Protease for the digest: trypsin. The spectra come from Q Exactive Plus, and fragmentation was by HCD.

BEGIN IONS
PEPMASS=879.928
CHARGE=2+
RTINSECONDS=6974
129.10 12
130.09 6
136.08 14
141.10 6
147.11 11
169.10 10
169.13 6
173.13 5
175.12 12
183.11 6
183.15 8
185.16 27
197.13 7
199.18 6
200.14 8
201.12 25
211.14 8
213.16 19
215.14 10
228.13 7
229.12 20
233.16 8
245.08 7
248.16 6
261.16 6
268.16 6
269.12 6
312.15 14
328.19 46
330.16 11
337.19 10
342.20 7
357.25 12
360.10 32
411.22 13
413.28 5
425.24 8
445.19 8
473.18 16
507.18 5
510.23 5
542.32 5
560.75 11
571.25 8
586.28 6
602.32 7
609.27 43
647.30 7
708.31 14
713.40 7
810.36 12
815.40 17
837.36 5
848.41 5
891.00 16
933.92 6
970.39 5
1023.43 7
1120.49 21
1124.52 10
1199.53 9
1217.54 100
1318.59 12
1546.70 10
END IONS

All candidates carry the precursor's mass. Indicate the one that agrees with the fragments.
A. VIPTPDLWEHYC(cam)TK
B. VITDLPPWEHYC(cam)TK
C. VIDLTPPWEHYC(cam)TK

(C)

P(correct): 0.98
Peak assignments:
- y1-H2O, 129.10
- y1-NH3, 130.09
- imm Y, 136.08
- y1, 147.11
- a2, 185.16
- internal-LT-H2O, 197.13
- internal-ID-CO, 201.12
- b2, 213.16
- internal-LT, 215.14
- internal-ID, 229.12
- y2, 248.16
- internal-DLT-H2O, 312.15
- b3, 328.19
- internal-DLT, 330.16
- internal-IDL, 342.20
- internal-PPWE, 510.23
- b5, 542.32
- y8++, 560.75
- y4, 571.25
- y9++, 609.27
- internal-PPWEH, 647.30
- y5, 708.31
- internal-PPWEHY, 810.36
- y6, 837.36
- y7, 1023.43
- y8, 1120.49
- y9-H2O, 1199.53
- y9, 1217.54
- y10, 1318.59
- y12, 1546.70